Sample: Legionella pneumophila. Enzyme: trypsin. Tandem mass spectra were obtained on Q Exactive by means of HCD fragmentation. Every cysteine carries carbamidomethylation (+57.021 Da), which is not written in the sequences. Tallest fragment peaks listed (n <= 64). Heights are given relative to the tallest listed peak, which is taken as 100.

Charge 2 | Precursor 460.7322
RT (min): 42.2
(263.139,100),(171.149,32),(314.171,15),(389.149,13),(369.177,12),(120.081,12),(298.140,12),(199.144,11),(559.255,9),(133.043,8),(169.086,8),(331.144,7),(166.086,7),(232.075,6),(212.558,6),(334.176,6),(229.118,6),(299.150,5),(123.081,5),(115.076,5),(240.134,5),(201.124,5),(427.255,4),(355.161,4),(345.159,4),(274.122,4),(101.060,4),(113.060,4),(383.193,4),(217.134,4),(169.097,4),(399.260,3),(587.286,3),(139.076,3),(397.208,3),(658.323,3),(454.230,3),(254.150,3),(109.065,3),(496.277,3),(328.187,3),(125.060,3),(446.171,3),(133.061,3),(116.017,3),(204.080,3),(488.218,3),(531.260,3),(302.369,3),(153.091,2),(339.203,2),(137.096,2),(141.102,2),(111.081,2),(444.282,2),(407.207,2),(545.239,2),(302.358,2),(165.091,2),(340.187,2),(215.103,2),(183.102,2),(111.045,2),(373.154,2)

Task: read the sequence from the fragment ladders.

At charge 2+, a precursor m/z of 460.7322 gives a neutral mass of 919.450 Da.

y series from the C-terminal end, starting value H2O + H+ (19.018):
y1 166.086: +147.068 = F
y2 263.139: +97.053 = P
y3 334.176: +71.037 = A
Beyond the last y ion, up to the whole peptide (MH+): 586.28 = a gap that this step does not resolve

b series, reading in from the N-terminus, initial value a proton (1.007):
b2 199.144: +198.137 = possibly V + V
b3 314.171: +115.027 = D
b4 427.255: +113.084 = L/I
b5 587.286: +160.031 = C(+57.02)
b6 658.323: +71.037 = A
MH+ minus water minus the last b ion: 244.12 = a gap that may be F + P, or L/I + M (this step gives no order)

Together the steps give <198.137>DLCAPF, with each open stretch written as its mass. Mass does not tell L from I, so L stands for either.

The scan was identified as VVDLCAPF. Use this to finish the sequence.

198.137 = VV (calculated 198.137)
The peptide's calculated mass is 919.447 Da.

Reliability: 0.99
What each peak is: imm(F) = 120.081; imm(C(cam)) = 133.043; internal-AP-CO = 141.102; y1+ = 166.086; internal-AP = 169.097; a2+ = 171.149; b2+ = 199.144; internal-DL-CO = 201.124; internal-CA-CO = 204.080; internal-VD = 215.103; internal-DL = 229.118; internal-CA = 232.075; y2+ = 263.139; internal-LC = 274.122; b3+ = 314.171; internal-VDL = 328.187; y3+ = 334.176; internal-LCA = 345.159; internal-DLC = 389.149; a4+ = 399.260; b4+ = 427.255; internal-VDLC = 488.218; b5+ = 587.286; b6+ = 658.323